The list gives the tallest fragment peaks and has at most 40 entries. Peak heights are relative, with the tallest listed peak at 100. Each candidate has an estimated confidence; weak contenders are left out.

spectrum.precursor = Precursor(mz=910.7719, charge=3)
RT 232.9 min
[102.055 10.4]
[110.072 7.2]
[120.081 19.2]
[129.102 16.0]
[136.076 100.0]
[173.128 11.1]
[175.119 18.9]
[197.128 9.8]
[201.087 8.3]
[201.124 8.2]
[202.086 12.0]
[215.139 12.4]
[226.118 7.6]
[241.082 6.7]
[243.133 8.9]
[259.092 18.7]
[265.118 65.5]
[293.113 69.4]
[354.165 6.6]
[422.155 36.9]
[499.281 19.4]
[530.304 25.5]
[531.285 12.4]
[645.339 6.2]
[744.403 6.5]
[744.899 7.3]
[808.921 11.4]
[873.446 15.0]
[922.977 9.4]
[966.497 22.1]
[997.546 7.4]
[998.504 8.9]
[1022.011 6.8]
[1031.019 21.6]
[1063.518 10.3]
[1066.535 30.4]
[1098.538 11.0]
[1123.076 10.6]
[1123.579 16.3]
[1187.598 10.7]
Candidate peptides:
- YEELAESVEEYVLDM(ox)LRDQLNR	high
Mods: oxidation on M15 | Elemental formula: C117H184N30O43S | Monoisotopic mass: 2729.2854 Da | Source protein: Integrator complex subunit 1 (INTS1, Q8N201) | Protein's organism: Homo sapiens | Neutral mass: 2729.294 Da | Residues whose order the peaks leave open: Y1-E2, A5-E6, S7-D14, M15-R17, Q19-N21
Annotated peaks: imm. E = 102.06, imm. Y = 136.08, y1 = 175.12, int(AE) = 201.09, int(EL-CO) = 215.14, int(EE-H2O) = 241.08, int(EL) = 243.13, int(EE) = 259.09, a2 = 265.12, b2 = 293.11, b3 = 422.16, y8-CH4SO++ = 499.28, y4 = 530.30, y8++ = 531.29, y5 = 645.34, y16-CH4SO++ = 966.50, y16++ = 998.50, y18-CH4SO++ = 1066.54, y18++ = 1098.54

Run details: Species sampled: Homo sapiens. Conditions of this sample: material: peripheral blood mononuclear cells; treatment: inflammatory stimulation plus dexamethasone; extract: nuclear proteins; method: Q Exactive LC-MS/MS. Enzyme: trypsin. How were the ions fragmented? By HCD.